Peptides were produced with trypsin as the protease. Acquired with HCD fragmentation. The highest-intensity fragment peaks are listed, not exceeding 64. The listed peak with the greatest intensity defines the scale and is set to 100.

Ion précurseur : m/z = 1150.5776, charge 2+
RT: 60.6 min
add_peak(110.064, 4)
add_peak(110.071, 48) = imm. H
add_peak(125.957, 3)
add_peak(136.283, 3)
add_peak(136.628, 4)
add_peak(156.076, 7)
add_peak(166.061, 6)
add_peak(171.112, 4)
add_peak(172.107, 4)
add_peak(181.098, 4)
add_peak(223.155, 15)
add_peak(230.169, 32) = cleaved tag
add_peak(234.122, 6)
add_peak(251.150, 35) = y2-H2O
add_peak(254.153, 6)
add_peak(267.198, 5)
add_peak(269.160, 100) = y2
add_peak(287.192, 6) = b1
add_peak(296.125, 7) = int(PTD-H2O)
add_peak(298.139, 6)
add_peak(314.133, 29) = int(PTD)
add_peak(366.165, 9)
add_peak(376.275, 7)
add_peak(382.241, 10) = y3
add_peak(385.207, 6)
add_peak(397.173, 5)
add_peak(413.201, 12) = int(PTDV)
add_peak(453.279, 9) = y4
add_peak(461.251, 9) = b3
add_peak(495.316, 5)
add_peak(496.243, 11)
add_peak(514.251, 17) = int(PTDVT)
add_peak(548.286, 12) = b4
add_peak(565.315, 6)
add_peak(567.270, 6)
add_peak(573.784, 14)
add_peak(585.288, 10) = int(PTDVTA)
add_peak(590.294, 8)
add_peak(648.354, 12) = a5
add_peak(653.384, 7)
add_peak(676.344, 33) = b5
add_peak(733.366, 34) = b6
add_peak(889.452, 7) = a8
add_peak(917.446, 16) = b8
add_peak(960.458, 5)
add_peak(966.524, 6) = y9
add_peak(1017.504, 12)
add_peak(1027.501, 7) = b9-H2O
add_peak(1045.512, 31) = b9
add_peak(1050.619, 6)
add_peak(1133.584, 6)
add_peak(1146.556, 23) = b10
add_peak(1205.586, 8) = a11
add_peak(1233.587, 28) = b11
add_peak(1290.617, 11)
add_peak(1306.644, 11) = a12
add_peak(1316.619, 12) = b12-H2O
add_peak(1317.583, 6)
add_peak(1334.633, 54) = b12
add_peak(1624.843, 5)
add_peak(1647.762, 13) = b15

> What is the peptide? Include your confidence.
[TMT6plex]-GSSSQGPSQTSTPTDVTAIHL (near certain)

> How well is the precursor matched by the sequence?
The m/z calculates to 1150.5820, so the error is -3.8 ppm.

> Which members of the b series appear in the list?
b1, b3, b4, b5, b6, b8, b9, b10, b11, b12 and b15.

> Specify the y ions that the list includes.
y2, y3, y4 and y9.

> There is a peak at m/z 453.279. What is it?
Assignment for m/z 453.279: y4, i.e. the last 4 residues (AIHL), charge 1+.